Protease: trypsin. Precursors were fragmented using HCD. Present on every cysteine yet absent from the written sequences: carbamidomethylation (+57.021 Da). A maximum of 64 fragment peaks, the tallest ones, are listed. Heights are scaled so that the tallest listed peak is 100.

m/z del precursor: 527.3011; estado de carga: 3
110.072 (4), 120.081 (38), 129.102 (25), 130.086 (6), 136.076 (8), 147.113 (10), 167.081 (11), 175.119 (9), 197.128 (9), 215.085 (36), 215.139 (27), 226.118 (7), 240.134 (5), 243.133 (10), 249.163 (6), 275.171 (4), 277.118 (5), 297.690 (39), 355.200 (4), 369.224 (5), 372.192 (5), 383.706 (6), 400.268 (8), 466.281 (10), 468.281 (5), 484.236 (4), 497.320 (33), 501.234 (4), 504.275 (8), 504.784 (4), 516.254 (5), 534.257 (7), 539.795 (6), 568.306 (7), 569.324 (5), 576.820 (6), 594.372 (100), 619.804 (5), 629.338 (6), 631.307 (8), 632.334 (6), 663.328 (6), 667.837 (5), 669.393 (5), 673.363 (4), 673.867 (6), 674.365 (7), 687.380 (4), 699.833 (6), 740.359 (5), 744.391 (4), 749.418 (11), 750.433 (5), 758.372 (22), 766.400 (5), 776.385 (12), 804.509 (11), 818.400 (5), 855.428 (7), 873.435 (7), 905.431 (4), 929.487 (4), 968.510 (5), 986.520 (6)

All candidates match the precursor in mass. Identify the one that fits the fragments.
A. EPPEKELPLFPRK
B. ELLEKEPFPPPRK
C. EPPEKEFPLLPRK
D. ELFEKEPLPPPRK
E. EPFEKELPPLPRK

D, peptide ELFEKEPLPPPRK. Matched b and y fragment ions: 2 for A, 9 for B, 2 for C, 11 for D and 4 for E.

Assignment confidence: 99%
Assigned peaks:
F immonium	120.081
y1-H2O	129.102
y1-NH3	130.086
y1	147.113
a2	215.139
b2	243.133
y4 2+	249.163
internal-FE	277.118
y5 2+	297.690
internal-KEP	355.200
b3-H2O	372.192
y3	400.268
internal-KEPL	468.281
y4	497.320
b4-H2O	501.234
internal-FEKE	534.257
y5	594.372
b6-H2O	758.372
b6	776.385
y7	804.509
b7-H2O	855.428
b7	873.435
b8-H2O	968.510
b8	986.520